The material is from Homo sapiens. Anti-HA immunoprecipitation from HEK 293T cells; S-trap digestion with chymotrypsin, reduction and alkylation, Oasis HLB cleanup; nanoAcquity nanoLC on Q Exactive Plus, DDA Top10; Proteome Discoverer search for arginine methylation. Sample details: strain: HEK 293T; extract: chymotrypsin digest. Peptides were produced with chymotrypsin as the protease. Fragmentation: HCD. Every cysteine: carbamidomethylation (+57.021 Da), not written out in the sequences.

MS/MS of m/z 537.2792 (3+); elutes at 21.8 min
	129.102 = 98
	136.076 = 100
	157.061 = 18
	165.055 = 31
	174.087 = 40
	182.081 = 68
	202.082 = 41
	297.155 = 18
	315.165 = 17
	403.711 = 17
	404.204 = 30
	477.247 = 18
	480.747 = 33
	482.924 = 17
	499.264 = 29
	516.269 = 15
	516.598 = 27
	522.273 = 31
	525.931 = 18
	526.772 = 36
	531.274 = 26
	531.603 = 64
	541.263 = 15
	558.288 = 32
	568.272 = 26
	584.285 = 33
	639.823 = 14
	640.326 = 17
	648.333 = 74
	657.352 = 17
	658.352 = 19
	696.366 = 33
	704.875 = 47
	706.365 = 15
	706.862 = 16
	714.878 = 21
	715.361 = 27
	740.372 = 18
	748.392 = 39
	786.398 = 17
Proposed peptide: NSIKDVEQKKSGNY [99%]
Molecular formula: C68H112N20O25 | Precursor error: +3.1 ppm | Share of listed intensity explained: 71% | Bond coverage: 10 of 13 | Measured neutral mass: 1608.816 Da
Labelled peaks:
mz,ion
182.08,y1
568.27,y5
696.37,y6
526.77,y9 2+
584.29,y10 2+
648.33,y11 2+
704.88,y12 2+
748.39,y13 2+
499.26,y13 3+
202.08,b2
315.17,b3
558.29,b5
657.35,b6
786.40,b7
714.88,b13 2+
403.71,y7-H2O 2+
404.20,y7-NH3 2+
639.82,y11-NH3 2+
297.16,b3-H2O
541.26,b5-NH3
640.33,b6-NH3
706.37,b13-NH3 2+
174.09,a2
531.27,parent-H2O 3+
531.60,parent-NH3 3+
136.08,immonium Y
706.86,b13-NH3 2+ 13C